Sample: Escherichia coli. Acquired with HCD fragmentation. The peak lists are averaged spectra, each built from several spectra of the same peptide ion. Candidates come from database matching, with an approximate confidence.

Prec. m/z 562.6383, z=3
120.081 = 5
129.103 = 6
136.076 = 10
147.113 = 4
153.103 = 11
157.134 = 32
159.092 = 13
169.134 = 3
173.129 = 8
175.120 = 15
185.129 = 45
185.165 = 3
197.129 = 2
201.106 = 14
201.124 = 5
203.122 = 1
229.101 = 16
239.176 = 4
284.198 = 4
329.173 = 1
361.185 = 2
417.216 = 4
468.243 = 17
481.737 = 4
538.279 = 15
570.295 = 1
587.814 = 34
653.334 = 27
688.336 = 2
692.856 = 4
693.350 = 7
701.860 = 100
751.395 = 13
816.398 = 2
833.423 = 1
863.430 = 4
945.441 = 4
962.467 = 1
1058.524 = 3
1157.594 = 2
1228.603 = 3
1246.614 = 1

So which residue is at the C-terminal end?
Residue: arginine (R).

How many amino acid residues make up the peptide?
Residues: 15.

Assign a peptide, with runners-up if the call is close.
ALVPMVIEQTSRGER (prob. 99%)

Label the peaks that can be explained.
701.860	y12 2+
185.129	b2
587.814	y10 2+
157.134	a2
653.334	y11 2+
468.243	y12 3+
229.101	internal PM
175.120	y1
538.279	y9 2+
201.106	internal PM-CO
751.395	y13 2+
693.350	y12-NH3 2+
284.198	b3
481.737	y8 2+
945.441	y8-NH3
417.216	y7 2+
692.856	y12-H2O 2+
1058.524	y9-NH3
169.134	internal VP-CO
816.398	y7-NH3
1157.594	y10-NH3
361.185	y3
688.336	y6-NH3
197.129	internal VP
833.423	y7
962.467	y8
570.295	internal PMVIE